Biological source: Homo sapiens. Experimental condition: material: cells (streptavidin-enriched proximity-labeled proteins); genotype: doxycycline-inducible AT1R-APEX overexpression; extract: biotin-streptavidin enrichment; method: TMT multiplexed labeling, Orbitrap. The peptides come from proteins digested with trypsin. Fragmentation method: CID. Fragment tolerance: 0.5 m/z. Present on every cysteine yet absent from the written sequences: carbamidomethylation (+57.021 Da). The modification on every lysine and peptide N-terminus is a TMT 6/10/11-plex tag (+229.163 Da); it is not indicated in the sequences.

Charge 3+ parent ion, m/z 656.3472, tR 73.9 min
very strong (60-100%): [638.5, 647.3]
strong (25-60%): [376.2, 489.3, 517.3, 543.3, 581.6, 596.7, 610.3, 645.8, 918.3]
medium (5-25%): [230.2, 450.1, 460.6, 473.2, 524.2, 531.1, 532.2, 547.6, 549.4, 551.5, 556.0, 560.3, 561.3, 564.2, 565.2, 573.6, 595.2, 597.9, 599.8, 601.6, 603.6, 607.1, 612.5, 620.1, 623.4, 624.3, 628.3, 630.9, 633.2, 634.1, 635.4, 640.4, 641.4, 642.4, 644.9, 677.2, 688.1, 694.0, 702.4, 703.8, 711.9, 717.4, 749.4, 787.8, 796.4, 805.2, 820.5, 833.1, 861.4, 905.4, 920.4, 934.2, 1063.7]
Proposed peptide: YMAPEVLEGAINFQR
How sure: 99%
Mods: only the fixed ones
Calculated mass: 1966.0185 Da
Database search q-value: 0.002
Residues whose order the peaks leave open: M2-A3, E5-V6, Q14-R15
Fragment assignments: [(450.1, "y3"), (564.2, "y4"), (677.2, "y5"), (805.2, "y7"), (934.2, "y8"), (638.5, "y11++"), (787.8, "y14++"), (595.2, "b3"), (920.4, "b6"), (517.3, "b7++"), (581.6, "b8++"), (610.3, "b9++"), (645.8, "b10++"), (702.4, "b11++"), (833.1, "b13++"), (524.2, "b2 or y9++"), (565.2, "y4 13C")]